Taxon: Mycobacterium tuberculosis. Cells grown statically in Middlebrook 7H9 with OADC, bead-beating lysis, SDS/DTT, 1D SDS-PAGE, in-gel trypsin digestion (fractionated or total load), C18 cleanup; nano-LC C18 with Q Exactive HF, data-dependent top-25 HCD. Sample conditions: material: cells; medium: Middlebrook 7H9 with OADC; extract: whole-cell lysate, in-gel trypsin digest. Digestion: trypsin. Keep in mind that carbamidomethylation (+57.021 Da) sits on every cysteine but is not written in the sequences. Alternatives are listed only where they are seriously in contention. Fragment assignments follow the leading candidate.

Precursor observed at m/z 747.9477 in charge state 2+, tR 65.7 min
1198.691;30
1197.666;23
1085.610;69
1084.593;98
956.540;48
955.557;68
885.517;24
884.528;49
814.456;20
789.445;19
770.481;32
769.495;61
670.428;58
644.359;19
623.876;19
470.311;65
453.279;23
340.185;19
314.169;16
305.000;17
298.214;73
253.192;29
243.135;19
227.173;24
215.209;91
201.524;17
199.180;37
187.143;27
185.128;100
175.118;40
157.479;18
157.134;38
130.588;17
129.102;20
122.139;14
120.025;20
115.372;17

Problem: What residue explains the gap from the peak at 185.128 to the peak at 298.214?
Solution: That is a gap of 113.086, so it matches leucine or isoleucine (L/I) (residue mass 113.084).

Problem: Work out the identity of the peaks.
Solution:
ion	m/z
b2	185.128
y10	1084.593
b3	298.214
y9	955.557
y4	470.311
y7	769.495
y6	670.428
y8	884.528
y1	175.118
a2	157.134
y4-17	453.279
y11	1197.666
int(LE)	243.135
int(LEA)	314.169

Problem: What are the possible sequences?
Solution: LALLEADVSLPVVR
Match confidence: almost certain, 99%

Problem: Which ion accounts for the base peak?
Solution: Peak m/z 185.128 -> b2: the first 2 residues (LA), charge 1+.